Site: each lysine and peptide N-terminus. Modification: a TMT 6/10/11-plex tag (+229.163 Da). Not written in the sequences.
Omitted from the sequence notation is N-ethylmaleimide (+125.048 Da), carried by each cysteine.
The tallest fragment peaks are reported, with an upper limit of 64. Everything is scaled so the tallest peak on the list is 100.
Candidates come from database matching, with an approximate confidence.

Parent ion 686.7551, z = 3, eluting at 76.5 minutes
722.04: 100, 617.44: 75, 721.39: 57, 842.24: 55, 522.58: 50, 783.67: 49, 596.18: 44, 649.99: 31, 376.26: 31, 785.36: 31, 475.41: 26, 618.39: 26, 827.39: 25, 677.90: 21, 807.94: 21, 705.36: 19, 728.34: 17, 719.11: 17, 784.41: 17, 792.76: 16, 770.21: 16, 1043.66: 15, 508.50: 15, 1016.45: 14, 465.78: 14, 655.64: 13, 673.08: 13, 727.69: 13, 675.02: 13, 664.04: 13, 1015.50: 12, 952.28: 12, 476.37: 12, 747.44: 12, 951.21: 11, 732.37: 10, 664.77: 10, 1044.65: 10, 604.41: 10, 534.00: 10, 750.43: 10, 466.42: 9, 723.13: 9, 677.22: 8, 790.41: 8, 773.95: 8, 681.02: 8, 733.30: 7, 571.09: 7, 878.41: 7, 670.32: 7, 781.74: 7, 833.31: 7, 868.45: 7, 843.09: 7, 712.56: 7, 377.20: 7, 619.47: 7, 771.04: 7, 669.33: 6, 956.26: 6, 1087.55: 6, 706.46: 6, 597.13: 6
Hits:
- VKIMLPWDPSGK, 99%
Modifications: only the fixed ones | Formula: C88[13C]12H163N18[15N]3O22S | Intensity explained: 37% | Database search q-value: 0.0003 | Source protein: Small ribosomal subunit protein uS3 (Rps3, P62908) | Neutral mass: 2057.243 Da | Order taken from the database: V1-M4, S10-G11
Peaks accounted for:
376.26 → y1
617.44 → y4
732.37 → y5
1015.50 → y7
508.50 → y7++
465.78 → b4++
1043.66 → b5
522.58 → b5++
571.09 → b6++
664.04 → b7++
721.39 → b8++
770.21 → b9++
842.24 → b11++
712.56 → b8-H2O++
681.02 → parent-H2O+++
377.20 → y1 isotope
618.39 → y4 isotope
1044.65 → b5 isotope

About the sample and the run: Sample origin: Mus musculus. The peptides come from proteins digested with trypsin. Instrument: LTQ Orbitrap Velos, CID. Fragments were measured at unit resolution, so match them within 0.5 m/z.